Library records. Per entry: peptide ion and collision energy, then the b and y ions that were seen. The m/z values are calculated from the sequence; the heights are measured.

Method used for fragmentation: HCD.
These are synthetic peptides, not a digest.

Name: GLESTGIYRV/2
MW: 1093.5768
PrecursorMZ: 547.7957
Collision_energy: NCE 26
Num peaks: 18
118.086 1 y1
171.113 63 b2
274.187 8 y2
300.155 18 b3
354.706 3 y6²⁺
387.187 7 b4
398.222 2 y7²⁺
437.251 38 y3
462.743 4 y8²⁺
488.235 4 b5
489.256 3 b9²⁺
545.257 2 b6
550.335 15 y4
607.356 79 y5
658.341 1 b7
708.404 47 y6
795.436 100 y7
924.479 69 y8

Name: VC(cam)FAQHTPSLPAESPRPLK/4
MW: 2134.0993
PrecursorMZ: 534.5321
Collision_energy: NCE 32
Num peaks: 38
147.113 12 y1
260.106 33 b2
260.197 1 y2
305.705 4 y5²⁺
332.194 4 y9³⁺
349.221 9 y6²⁺
357.250 3 y3
372.168 6 b6²⁺
407.175 2 b3
413.743 2 y7²⁺
422.692 4 b7²⁺
431.250 4 y12³⁺
449.261 3 y8²⁺
497.788 100 y9²⁺
510.619 1 y14³⁺
513.351 1 y4
514.735 2 b9²⁺
554.330 7 y10²⁺
576.985 3 y16³⁺
597.846 1 y11²⁺
606.270 2 b5
610.404 25 y5
626.007 10 y17³⁺
646.372 23 y12²⁺
655.322 1 b12²⁺
679.351 5 y18³⁺
696.896 6 y13²⁺
697.436 29 y6
743.329 2 b6
765.425 4 y14²⁺
826.478 29 y7
844.377 3 b7
864.973 2 y16²⁺
897.515 27 y8
994.568 63 y9
1107.652 2 y10
1194.684 2 y11
1291.737 3 y12

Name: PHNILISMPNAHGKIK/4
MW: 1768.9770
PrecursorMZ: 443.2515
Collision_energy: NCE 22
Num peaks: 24
147.113 4 y1
231.627 2 b4²⁺
235.119 5 b2
260.197 2 y2
288.169 11 b5²⁺
344.711 3 b6²⁺
349.162 7 b3
361.531 1 y10³⁺
384.230 1 y7²⁺
388.227 1 b7²⁺
399.225 6 y11³⁺
432.756 73 y8²⁺
445.313 6 y4
462.246 64 b4
498.276 17 y9²⁺
504.270 1 b14³⁺
541.792 100 y10²⁺
559.295 2 b10²⁺
575.330 50 b5
598.334 73 y11²⁺
654.876 2 y12²⁺
688.414 2 b6
775.446 2 b7
864.505 14 y8

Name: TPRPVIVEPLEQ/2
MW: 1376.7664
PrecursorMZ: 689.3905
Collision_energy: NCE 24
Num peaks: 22
147.076 25 y1
199.108 1 b2
276.119 18 y2
355.209 3 b3
382.245 2 b7²⁺
389.203 1 y3
446.766 10 b8²⁺
486.256 65 y4
495.293 30 b9²⁺
551.330 4 b5
551.835 15 b10²⁺
615.298 9 y5
616.356 50 b11²⁺
664.414 11 b6
714.367 2 y6
763.482 24 b7
827.451 1 y7
892.525 100 b8
989.578 1 b9
1023.572 1 y9
1102.662 29 b10
1231.704 25 b11

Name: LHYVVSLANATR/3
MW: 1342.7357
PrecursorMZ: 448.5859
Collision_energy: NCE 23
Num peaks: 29
174.106 1 y3²⁺
175.119 4 y1
231.127 8 y4²⁺
251.150 8 b2
266.646 14 y5²⁺
276.167 14 y2
306.679 1 b5²⁺
323.188 7 y6²⁺
347.204 30 y3
350.195 9 b6²⁺
366.704 3 y7²⁺
406.737 9 b7²⁺
414.214 9 b3
416.238 1 y8²⁺
442.255 5 b8²⁺
461.247 100 y4
499.277 2 b9²⁺
513.282 19 b4
532.284 70 y5
534.795 2 b10²⁺
612.350 13 b5
615.833 1 y11²⁺
645.368 7 y6
699.382 28 b6
732.400 7 y7
812.466 10 b7
831.468 1 y8
883.504 4 b8
997.547 1 b9

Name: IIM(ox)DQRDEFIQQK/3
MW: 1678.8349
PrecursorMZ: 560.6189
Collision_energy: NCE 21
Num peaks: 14
227.175 17 b2
332.195 1 y5²⁺
374.211 4 b3
387.202 1 b6²⁺
444.716 1 b7²⁺
489.238 3 b4
509.237 4 b8²⁺
516.314 1 y4
532.280 1 y8²⁺
596.309 15 y9²⁺
653.823 14 y10²⁺
663.382 1 y5
727.341 100 y11²⁺
783.883 27 y12²⁺

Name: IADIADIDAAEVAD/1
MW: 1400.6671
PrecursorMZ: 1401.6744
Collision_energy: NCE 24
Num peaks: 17
300.155 2 b3
413.239 5 b4
484.277 8 b5
575.267 2 y6
599.304 40 b6
690.294 4 y7
712.388 40 b7
803.378 5 y8
827.415 31 b8
898.452 60 b9
918.405 4 y9
969.489 68 b10
989.442 3 y10
1098.531 100 b11
1102.526 1 y11
1197.600 98 b12
1268.637 42 b13

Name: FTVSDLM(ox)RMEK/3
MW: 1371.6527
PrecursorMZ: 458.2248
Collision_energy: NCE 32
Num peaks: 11
147.113 100 y1
249.123 21 b2
412.212 23 y6²⁺
469.725 23 y7²⁺
513.241 61 y8²⁺
562.776 79 y9²⁺
613.299 41 y10²⁺
710.332 15 y5
823.416 18 y6
938.443 16 y7
1025.475 46 y8